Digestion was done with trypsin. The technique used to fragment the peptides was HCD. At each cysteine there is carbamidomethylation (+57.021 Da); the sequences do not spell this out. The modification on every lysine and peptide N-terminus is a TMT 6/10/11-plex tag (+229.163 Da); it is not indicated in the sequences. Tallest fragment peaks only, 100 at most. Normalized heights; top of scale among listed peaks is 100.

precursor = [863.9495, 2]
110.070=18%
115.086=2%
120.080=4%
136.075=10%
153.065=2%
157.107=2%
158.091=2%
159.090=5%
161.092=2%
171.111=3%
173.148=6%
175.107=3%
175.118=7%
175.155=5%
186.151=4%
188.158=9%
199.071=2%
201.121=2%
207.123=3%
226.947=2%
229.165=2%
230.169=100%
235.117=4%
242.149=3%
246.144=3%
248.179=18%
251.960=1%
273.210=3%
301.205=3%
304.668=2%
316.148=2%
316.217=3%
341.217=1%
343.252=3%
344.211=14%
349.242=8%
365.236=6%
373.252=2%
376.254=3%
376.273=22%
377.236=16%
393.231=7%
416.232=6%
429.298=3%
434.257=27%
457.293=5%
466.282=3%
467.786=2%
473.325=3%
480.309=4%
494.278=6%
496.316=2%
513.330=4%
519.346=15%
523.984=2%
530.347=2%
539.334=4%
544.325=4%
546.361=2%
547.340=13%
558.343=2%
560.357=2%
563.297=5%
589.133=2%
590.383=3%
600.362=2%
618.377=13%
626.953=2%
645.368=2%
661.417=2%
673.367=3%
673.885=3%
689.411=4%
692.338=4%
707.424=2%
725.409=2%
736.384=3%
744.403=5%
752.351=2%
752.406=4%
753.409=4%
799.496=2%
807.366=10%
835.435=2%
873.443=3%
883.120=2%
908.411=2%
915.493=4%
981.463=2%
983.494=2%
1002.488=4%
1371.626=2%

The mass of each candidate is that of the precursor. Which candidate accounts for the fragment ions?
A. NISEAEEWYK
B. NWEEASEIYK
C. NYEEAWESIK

Answer: A (NISEAEEWYK). Number of matched b and y ions: 11 for A, 3 for B and 2 for C.

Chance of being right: 0.99
Fragment annotation: immonium Y (136.075), immonium W (159.090), whole tag (230.169), a1 (316.217), b1 (344.211), y1 (376.273), a2 (429.298), b2 (457.293), y2 (539.334), b3 (544.325), a4 (645.368), b4 (673.367), y3 (725.409), b5 (744.403), b6 (873.443), y5 (983.494), b7 (1002.488)